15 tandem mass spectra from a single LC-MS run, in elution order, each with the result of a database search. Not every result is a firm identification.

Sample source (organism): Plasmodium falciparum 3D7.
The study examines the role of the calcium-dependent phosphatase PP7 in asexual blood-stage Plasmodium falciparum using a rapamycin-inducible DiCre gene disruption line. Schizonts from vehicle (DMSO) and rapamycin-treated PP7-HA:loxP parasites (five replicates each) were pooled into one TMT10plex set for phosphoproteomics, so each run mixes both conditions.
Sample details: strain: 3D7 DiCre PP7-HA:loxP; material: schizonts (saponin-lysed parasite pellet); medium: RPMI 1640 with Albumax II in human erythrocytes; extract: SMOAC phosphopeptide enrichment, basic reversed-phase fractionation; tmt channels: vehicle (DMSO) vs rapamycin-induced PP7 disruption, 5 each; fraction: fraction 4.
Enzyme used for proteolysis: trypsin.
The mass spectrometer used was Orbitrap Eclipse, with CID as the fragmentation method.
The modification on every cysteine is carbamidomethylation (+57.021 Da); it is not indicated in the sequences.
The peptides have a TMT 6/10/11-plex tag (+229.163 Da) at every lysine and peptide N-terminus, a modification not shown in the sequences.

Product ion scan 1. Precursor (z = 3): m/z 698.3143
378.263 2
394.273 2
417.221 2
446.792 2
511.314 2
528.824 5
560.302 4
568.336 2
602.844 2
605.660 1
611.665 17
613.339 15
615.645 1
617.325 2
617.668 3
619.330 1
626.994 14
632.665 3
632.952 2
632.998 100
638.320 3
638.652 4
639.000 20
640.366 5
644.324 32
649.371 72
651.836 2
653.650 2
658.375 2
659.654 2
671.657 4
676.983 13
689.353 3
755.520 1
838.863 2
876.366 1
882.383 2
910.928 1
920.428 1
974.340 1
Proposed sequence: KVS[Phospho]HENS[Phospho]M[Oxidation]ENQR (0.90)
Labelled peaks: {"precursor-CH4SO 3+": 676.983, "b5 2+": 560.302, "b3-H3PO4 2+": 378.263, "b4-H3PO4 2+": 446.792, "y3": 417.221, "b5-H3PO4 2+": 511.314, "b6 2+": 617.325, "b7-H3PO4 2+": 651.836, "b9 2+": 838.863, "b6-H3PO4 2+": 568.336, "y7-H3PO4": 876.366, "b11-H3PO4 2+": 910.928, "b3-H3PO4": 755.520, "y7": 974.340}

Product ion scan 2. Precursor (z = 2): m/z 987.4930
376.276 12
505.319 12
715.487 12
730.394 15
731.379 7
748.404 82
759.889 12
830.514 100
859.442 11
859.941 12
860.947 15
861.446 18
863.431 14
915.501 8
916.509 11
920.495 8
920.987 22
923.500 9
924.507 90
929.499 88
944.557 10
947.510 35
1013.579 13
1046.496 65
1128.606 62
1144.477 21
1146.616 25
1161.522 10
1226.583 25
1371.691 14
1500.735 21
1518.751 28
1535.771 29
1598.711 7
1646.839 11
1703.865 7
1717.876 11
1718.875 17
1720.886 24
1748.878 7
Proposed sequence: QKDNS[Phospho]DNEEK (0.99)
Labelled peaks: {"b3": 830.514, "y4": 748.404, "y7-H3PO4": 1046.496, "b6-H3PO4": 1128.606, "b6": 1226.583, "y7": 1144.477, "b9-H3PO4": 1500.735, "y4-H2O": 730.394, "y5": 863.431, "b8-H3PO4": 1371.691, "b5-H3PO4": 1013.579, "y1": 376.276, "y2": 505.319, "b2": 715.487, "y9-H3PO4 2+": 759.889, "b4": 944.557, "y8-H3PO4": 1161.522, "y4-NH3": 731.379, "b9": 1598.711}

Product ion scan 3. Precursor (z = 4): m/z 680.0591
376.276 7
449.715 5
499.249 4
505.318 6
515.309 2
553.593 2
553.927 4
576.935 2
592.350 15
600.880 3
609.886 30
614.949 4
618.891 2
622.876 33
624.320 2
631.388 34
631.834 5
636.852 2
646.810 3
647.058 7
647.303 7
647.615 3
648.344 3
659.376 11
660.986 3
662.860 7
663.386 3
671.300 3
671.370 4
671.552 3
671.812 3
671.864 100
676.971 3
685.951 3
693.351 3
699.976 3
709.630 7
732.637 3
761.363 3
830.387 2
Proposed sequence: NSSNEHVLHHCNS[Phospho]NDASEK (0.90)
Labelled peaks: {"y3": 592.350, "y1": 376.276, "y2": 505.318, "b6 2+": 449.715, "b12 3+ isotope": 553.927, "b7 2+": 499.249, "y4": 663.386, "b5": 761.363, "b9 2+": 624.320, "b12 3+": 553.593}

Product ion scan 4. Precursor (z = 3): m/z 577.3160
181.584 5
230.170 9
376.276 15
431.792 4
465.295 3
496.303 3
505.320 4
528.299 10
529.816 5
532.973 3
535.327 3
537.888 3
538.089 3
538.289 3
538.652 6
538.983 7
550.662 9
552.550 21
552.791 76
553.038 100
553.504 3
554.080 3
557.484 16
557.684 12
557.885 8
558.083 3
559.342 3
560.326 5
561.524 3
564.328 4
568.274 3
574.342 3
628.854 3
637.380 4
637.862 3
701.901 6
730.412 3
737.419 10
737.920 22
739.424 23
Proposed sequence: ENVKES[Phospho]EK (0.90)
Labelled peaks: {"y1": 376.276, "cleaved tag": 230.170, "b5 2+": 529.816, "b6-H3PO4 2+": 564.328, "y7-H3PO4 2+": 637.380, "y2": 505.320, "b7-H3PO4 2+": 628.854, "b4 2+": 465.295, "y3-H3PO4": 574.342}

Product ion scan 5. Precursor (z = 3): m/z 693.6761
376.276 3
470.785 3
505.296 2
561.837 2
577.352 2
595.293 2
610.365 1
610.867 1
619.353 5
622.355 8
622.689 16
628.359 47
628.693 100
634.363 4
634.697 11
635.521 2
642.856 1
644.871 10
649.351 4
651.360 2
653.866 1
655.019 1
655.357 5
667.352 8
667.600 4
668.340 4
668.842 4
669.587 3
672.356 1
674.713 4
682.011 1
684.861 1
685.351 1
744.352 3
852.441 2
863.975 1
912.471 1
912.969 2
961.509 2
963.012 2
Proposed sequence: ESKHS[Phospho]LDS[Phospho]SNK (0.70) or ES[Phospho]KHSLDS[Phospho]SNK (0.15)
Same sequence; the site is what is uncertain.
Labelled peaks (first sequence): {"b7-H3PO4 2+": 619.353, "b7 2+ isotope": 668.842, "b7 2+": 668.340, "y4": 744.352, "y1": 376.276, "b4 2+": 470.785, "y3": 577.352, "b6-H3PO4 2+": 561.837, "b5-H3PO4 2+": 505.296}

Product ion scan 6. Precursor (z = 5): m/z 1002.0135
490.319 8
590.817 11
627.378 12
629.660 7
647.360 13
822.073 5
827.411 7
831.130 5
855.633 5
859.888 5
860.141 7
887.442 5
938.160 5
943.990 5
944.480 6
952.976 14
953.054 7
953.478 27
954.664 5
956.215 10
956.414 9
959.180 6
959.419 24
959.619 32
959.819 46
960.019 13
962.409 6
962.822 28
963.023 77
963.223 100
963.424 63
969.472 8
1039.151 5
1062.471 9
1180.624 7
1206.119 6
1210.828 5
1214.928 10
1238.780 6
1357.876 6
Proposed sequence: NNNEYDT[Phospho]ES[Phospho]DDHADQNCDIHNNDIHNNDIPNNDIHNK (0.55)
Labelled peaks: {"y9 2+": 647.360, "y3": 627.378, "y8 2+": 590.817, "b18-H3PO4 2+": 1214.928, "b7-H3PO4": 1062.471, "y2": 490.319, "y19 3+": 827.411, "y8": 1180.624, "y14 3+": 629.660, "b6-NH3": 962.409, "y14 2+": 943.990, "y13 2+": 887.442}

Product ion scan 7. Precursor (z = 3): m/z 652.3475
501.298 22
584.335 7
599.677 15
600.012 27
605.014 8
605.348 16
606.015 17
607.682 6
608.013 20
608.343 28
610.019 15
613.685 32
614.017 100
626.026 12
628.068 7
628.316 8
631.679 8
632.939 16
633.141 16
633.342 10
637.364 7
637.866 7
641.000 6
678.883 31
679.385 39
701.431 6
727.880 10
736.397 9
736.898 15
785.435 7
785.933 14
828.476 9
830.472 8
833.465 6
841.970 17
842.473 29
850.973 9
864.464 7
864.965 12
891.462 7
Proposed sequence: RDTLSS[Phospho]REIQTAIR (0.30) or RDTLS[Phospho]SREIQTAIR (0.30) or RDT[Phospho]LSSREIQTAIR (0.30)
Same sequence; the site is what is uncertain.
Labelled peaks (first sequence): {"y12-H3PO4 2+ isotope": 679.385, "y12-H3PO4 2+": 678.883, "b13-H3PO4 2+ isotope": 842.473, "b2": 501.298, "b13-H3PO4 2+": 841.970, "y13-H3PO4 2+ isotope": 736.898, "y12 2+": 727.880, "y13-H3PO4 2+": 736.397, "y7": 830.472, "b5-NH3": 785.435, "b3-H2O": 584.335, "y6": 701.431}

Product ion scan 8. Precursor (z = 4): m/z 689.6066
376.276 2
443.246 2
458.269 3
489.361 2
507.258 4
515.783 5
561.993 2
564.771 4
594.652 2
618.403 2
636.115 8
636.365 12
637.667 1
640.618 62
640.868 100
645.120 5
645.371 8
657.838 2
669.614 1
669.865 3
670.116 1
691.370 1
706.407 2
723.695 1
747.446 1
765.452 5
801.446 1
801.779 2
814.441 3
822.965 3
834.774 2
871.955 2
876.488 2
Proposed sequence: S[Phospho]GSKDDIKGGS[Phospho]EEEIK (0.50) or SGS[Phospho]KDDIKGGS[Phospho]EEEIK (0.40)
Same sequence; the site is what is uncertain.
Labelled peaks (first sequence): {"y10-H3PO4 2+": 765.452, "b6-H3PO4 2+": 515.783, "b6 2+": 564.771, "b5 2+": 507.258, "y10 2+": 814.441, "y11-H3PO4 2+": 822.965, "b5-H3PO4 2+": 458.269, "y11 2+": 871.955, "y2": 489.361, "y5": 876.488, "b3-H3PO4": 443.246, "y3": 618.403, "y1": 376.276, "y4": 747.446}

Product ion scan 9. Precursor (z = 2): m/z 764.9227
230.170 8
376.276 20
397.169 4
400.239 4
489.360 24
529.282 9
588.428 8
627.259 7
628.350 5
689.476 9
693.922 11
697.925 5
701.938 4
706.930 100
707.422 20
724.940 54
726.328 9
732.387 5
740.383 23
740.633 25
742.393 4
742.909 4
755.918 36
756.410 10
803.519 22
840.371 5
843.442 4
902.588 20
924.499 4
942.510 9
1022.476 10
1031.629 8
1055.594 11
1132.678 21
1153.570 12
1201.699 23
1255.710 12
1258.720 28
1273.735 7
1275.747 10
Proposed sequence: S[Phospho]TEVNTVLK (0.99)
Labelled peaks: {"precursor-H2O 2+": 755.918, "y2": 489.360, "y5": 803.519, "y8": 1132.678, "y1": 376.276, "y6": 902.588, "b8": 1153.570, "b8-H3PO4": 1055.594, "precursor-NH3 2+": 756.410, "b7-H2O": 1022.476, "b7-H3PO4": 942.510, "y4": 689.476, "b3-H3PO4": 529.282, "b4": 726.328, "y7": 1031.629, "cleaved tag": 230.170, "y3": 588.428, "b3": 627.259, "b4-H3PO4": 628.350, "b5": 840.371, "b5-H3PO4": 742.393, "b1": 397.169, "b6-H3PO4": 843.442, "b2-H3PO4": 400.239}

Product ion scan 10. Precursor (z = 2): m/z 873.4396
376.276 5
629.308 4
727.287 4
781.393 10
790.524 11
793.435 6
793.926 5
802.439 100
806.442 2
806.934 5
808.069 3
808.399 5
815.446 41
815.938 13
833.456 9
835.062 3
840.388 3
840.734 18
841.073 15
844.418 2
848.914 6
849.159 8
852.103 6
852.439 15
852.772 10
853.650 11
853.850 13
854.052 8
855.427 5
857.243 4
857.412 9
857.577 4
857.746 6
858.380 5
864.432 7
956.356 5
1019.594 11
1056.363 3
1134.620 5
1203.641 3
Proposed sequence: NTS[Phospho]DNDLTSLK (0.70) or NT[Phospho]SDNDLTSLK (0.15)
Same sequence; the site is what is uncertain.
Labelled peaks (first sequence): {"y5": 790.524, "y7": 1019.594, "precursor-H2O 2+": 864.432, "b6": 956.356, "y1": 376.276, "y8": 1134.620, "b6-H3PO4": 858.380, "b4": 727.287, "b4-H3PO4": 629.308, "y9-H3PO4": 1203.641}

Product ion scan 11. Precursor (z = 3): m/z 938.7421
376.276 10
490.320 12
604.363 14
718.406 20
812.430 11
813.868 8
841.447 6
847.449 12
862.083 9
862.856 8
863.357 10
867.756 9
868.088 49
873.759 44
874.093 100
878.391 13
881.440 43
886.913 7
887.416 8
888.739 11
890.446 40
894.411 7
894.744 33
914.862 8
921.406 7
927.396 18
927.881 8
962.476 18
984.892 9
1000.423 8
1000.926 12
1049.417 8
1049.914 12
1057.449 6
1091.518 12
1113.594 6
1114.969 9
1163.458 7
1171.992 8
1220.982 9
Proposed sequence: HSINMSTLS[Phospho]S[Phospho]FEEDENNNK (0.70) or HSINMS[Phospho]TLSS[Phospho]FEEDENNNK (0.10) or HSINMS[Phospho]TLS[Phospho]SFEEDENNNK (0.10)
Same sequence; the site is what is uncertain.
Labelled peaks (first sequence): {"y4": 718.406, "y6": 962.476, "y3": 604.363, "y7": 1091.518, "y5": 847.449, "y2": 490.320, "b5": 812.430, "y1": 376.276, "b8": 1113.594}

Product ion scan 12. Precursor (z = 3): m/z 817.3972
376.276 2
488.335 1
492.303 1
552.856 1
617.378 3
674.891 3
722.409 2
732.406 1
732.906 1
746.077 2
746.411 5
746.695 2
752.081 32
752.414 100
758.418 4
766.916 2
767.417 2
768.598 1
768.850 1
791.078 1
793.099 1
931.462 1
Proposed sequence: YVFT[Phospho]S[Phospho]DDEEKLEK (0.90)
Labelled peaks: {"y6 2+": 617.378, "y7 2+": 674.891, "y9-H3PO4 2+ isotope": 767.417, "y9-H3PO4 2+": 766.916, "y1": 376.276, "b4-H3PO4": 722.409, "y8 2+ isotope": 732.906, "b2": 492.303, "y4 2+": 488.335, "y8 2+": 732.406, "y5 2+": 552.856}

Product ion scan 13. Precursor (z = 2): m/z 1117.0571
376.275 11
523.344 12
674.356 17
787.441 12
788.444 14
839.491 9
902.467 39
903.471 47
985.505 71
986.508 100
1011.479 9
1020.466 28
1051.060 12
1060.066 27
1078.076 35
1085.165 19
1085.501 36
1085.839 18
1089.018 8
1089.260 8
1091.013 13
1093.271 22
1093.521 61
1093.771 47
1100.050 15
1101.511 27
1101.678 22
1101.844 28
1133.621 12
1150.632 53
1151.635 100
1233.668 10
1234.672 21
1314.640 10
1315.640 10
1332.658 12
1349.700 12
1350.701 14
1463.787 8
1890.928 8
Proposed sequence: DISELDT[Phospho]PTNSEVFK (0.90)
Labelled peaks: {"b7-H3PO4": 985.505, "y8": 1150.632, "b6": 902.467, "b4": 674.356, "y2": 523.344, "b5": 787.441, "y1": 376.275, "y9-H3PO4": 1233.668}

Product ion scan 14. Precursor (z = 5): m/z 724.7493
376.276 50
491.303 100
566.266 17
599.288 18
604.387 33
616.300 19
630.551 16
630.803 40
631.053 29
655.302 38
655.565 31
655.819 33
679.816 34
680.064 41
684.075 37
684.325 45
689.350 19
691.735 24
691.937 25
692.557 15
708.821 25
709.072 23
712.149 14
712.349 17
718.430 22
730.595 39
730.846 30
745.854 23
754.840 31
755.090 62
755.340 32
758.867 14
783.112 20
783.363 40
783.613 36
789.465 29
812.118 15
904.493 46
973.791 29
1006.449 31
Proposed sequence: EM[Oxidation]EHMDKDS[Phospho]HVDFIPHNVDANLDK (0.50) or EMEHM[Oxidation]DKDS[Phospho]HVDFIPHNVDANLDK (0.40)
Same sequence; the site is what is uncertain.
Labelled peaks (first sequence): {"y2": 491.303, "y1": 376.276, "y6": 904.493, "y3": 604.387, "y5": 789.465, "b8 2+": 745.854, "y4": 718.430}

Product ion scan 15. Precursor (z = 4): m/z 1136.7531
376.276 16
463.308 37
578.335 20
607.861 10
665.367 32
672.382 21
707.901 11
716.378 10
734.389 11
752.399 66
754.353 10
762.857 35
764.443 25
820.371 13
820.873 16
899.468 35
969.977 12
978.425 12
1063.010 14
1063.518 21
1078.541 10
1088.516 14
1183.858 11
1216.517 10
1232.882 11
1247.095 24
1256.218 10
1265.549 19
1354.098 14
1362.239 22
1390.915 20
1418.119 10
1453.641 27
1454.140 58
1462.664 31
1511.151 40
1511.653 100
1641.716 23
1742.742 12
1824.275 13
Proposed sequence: LKDEGNVEALT[Phospho]DDGEEGS[Phospho]INEADPYSDYFSSDSK (0.85)
Labelled peaks: {"y5": 752.399, "y2": 463.308, "y11 2+": 762.857, "y6": 899.468, "y4": 665.367, "b10 2+": 764.443, "b19-H3PO4 2+": 1247.095, "b8 2+": 672.382, "b15 2+ isotope": 1063.518, "y3": 578.335, "y1": 376.276, "y12 2+ isotope": 820.873, "b15 2+": 1063.010, "y12 2+": 820.371, "b13 2+": 969.977, "y5-H2O": 734.389, "b9 2+": 707.901, "b16-H3PO4 2+": 1078.541, "b7 2+": 607.861}